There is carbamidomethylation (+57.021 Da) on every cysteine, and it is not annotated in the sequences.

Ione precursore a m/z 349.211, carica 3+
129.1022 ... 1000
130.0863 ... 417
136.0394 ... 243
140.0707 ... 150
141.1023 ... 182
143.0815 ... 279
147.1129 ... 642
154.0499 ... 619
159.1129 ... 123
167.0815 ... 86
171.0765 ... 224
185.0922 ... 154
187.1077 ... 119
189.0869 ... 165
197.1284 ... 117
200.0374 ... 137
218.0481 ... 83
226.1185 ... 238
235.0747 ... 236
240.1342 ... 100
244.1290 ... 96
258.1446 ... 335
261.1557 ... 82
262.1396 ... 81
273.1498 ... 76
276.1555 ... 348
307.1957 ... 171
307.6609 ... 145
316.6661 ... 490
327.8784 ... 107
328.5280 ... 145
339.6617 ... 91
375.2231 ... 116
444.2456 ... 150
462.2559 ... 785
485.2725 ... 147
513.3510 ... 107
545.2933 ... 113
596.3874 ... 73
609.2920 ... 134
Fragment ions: no assignments
Possible peptides: unknown

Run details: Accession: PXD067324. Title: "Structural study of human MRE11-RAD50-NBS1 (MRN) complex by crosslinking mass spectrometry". Species: Homo sapiens. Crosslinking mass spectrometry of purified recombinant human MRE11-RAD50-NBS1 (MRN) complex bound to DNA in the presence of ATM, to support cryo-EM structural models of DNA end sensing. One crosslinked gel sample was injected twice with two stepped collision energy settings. Conditions of this sample: material: purified recombinant MRN complex with ATM and DNA; strain: Expi293F (expression host); treatment: BS3 crosslinking with 80 bp dsDNA, ATP and ATM; extract: in-gel trypsin digest. Proteins were cut into peptides with trypsin. The mass spectrometer was Orbitrap Exploris 480. Where isotope peaks gave a fragment's charge, it was converted to its singly charged m/z.